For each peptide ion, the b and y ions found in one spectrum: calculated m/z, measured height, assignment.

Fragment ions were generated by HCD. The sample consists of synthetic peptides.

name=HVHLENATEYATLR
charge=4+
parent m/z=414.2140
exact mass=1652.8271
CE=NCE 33
175.119	45 [y1]
187.600	2 [b3++]
195.129	2 [y3++]
230.648	2 [y4++]
237.135	12 [b2]
244.142	3 [b4++]
288.203	23 [y2]
308.664	18 [b5++]
312.179	1 [y5++]
365.685	100 [b6++]
374.194	15 [b3]
389.251	78 [y3]
401.204	48 [b7++]
451.728	9 [b8++]
460.288	76 [y4]
487.278	7 [b4]
516.249	5 [b9++]
616.320	13 [b5]
623.351	26 [y5]
730.363	10 [b6]
752.394	4 [y6]
801.400	9 [b7]
902.448	2 [b8]
1031.490	4 [b9]

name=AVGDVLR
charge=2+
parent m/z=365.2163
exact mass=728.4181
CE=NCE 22
171.113	19 [b2]
175.119	2 [y1]
228.134	1 [b3]
280.164	1 [y5++]
288.203	1 [y2]
329.698	5 [y6++]
343.161	1 [b4]
387.271	7 [y3]
442.230	1 [b5]
502.298	3 [y4]
559.320	100 [y5]
658.388	3 [y6]

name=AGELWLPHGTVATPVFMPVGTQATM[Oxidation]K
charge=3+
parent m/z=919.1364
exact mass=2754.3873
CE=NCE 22
129.066	1 [b2]
147.113	2 [y1]
258.108	4 [b3]
294.148	2 [y2]
371.193	5 [b4]
395.196	4 [y3]
466.233	4 [y4]
474.745	55 [y9++]
531.772	1 [b10++]
540.265	16 [y10++]
557.272	6 [b5]
581.306	1 [b11++]
594.292	2 [y5]
613.799	6 [y11++]
616.825	3 [b12++]
667.349	13 [b13++]
670.356	8 [b6]
695.339	4 [y6]
711.860	38 [y13++]
715.875	6 [b14++]
752.361	12 [y7]
762.383	6 [y14++]
765.409	26 [b15++]
767.409	1 [b7]
797.902	1 [y15++]
838.943	39 [b16++]
851.429	6 [y8]
904.464	27 [b17++]
904.468	27 [b8]
948.482	100 [y9]
952.990	2 [b18++]
1002.524	2 [b19++]
1043.527	4 [y20++]
1062.537	1 [b10]
1079.522	15 [y10]
1081.559	2 [b21++]
1100.069	2 [y21++]
1145.588	1 [b22++]
1161.605	3 [b11]
1181.107	1 [b23++]
1193.108	3 [y22++]
1226.591	12 [y11]
1232.642	5 [b12]
1325.659	2 [y12]
1333.690	20 [b13]
1422.712	8 [y13]
1523.760	1 [y14]
1529.811	6 [b15]
1676.880	3 [b16]
1807.920	4 [b17]

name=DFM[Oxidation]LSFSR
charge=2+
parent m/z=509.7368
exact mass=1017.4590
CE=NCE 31
175.119	11 [y1]
262.151	8 [y2]
263.103	17 [b2]
378.689	6 [y6++]
409.219	21 [y3]
410.138	33 [b3]
452.223	2 [y7++]
496.251	88 [y4]
523.222	1 [b4]
609.336	100 [y5]
756.371	44 [y6]

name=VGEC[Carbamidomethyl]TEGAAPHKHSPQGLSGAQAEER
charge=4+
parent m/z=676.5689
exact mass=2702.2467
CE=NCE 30
157.097	28 [b2]
175.119	8 [y1]
286.140	15 [b3]
304.162	14 [y2]
316.654	9 [y5++]
352.172	5 [y6++]
424.199	15 [y8++]
433.204	12 [y3]
446.170	11 [b4]
504.241	36 [y4]
581.934	5 [b17+++]
610.306	19 [y17+++]
619.628	22 [b18+++]
621.807	10 [y12++]
632.300	35 [y5]
648.639	12 [b19+++]
665.323	12 [y13++]
667.646	7 [b20+++]
691.325	12 [b21+++]
703.337	12 [y6]
719.686	9 [y21+++]
734.012	7 [b22+++]
753.368	36 [y22+++]
760.358	45 [y7]
797.900	6 [y15++]
800.705	10 [b24+++]
806.712	56 [y23+++]
843.719	6 [b25+++]
847.390	59 [y8]
849.726	27 [y24+++]
868.733	100 [y25+++]
914.956	23 [y17++]
928.939	9 [b18++]
950.475	9 [y18++]
972.455	8 [b19++]
1000.966	6 [b20++]
1014.504	8 [y20++]
1017.496	12 [y10]
1242.607	5 [y12]

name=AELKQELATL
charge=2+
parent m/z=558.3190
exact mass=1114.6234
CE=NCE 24
132.102	16 [y1]
201.087	22 [b2]
233.150	83 [y2]
304.187	10 [y3]
314.171	6 [b3]
406.729	10 [b7++]
417.271	2 [y4]
442.248	21 [b8++]
458.279	2 [y8++]
492.772	41 [b9++]
570.325	11 [b5]
674.372	2 [y6]
699.367	16 [b6]
802.467	10 [y7]
812.451	36 [b7]
883.488	100 [b8]
915.551	19 [y8]
984.536	22 [b9]